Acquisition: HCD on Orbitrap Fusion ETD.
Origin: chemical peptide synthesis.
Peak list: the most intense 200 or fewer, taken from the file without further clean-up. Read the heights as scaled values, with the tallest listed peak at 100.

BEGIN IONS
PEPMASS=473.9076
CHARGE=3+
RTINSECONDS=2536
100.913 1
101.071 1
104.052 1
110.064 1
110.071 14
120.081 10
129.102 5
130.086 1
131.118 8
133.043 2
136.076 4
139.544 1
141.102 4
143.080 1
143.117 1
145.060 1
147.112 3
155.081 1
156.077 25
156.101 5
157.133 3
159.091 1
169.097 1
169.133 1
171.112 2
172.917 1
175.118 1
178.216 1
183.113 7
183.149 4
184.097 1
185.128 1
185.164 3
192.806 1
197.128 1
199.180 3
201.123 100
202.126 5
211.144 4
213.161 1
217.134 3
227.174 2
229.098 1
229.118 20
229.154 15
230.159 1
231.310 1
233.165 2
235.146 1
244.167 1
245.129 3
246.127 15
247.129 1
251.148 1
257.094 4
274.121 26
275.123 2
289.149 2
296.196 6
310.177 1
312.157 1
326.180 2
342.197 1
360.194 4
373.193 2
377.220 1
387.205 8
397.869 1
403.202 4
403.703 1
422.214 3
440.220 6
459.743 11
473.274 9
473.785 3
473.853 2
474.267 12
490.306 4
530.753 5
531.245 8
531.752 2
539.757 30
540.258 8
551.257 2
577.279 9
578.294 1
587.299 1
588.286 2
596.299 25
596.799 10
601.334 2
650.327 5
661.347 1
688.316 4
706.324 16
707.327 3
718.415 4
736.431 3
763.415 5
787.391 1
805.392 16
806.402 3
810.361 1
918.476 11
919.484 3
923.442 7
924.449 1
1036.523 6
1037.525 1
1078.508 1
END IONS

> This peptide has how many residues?
The peptide is 12 residues long.

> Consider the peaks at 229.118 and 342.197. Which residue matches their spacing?
Difference 113.079, in line with leucine or isoleucine (L/I) (residue mass 113.084).

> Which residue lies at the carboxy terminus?
Histidine (H)

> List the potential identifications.
- DILC(+57.02)LVEHNGIH, probability 99%

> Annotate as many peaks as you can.
y1 (156.08), y3 (326.18), y4 (440.22), y5 (577.28), y5^2 (289.15), y6 (706.32), y7 (805.39), y7^2 (403.20), y8 (918.48), y8^2 (459.74), y9 (1078.51), y9^2 (539.76), y10^2 (596.30), y10^3 (397.87), b2 (229.12), b3 (342.20), y2-H2O (251.15), y4-H2O (422.21), y6-H2O (688.32), y7-H2O (787.39), y9-H2O^2 (530.75), y9-NH3^2 (531.25), y10-H2O^2 (587.30), a2 (201.12), GI-CO internal (143.12), GI internal (171.11), LV-CO internal (185.16), IL-CO internal (199.18), LV internal (213.16), IL internal (227.17), LC(+57.02)-CO internal (246.13), LC(+57.02) internal (274.12), C(+57.02)LV internal (373.19), ILC(+57.02) internal (387.21), immonium H (110.07), immonium C(cam) (133.04), a2 isotope (202.13), LC(+57.02)-CO internal isotope (247.13), LC(+57.02) internal isotope (275.12), y7^2 isotope (403.70), y9-NH3^2 isotope (531.75), y9^2 isotope (540.26), y10^2 isotope (596.80), y6 isotope (707.33), y7 isotope (806.40), y8 isotope (919.48)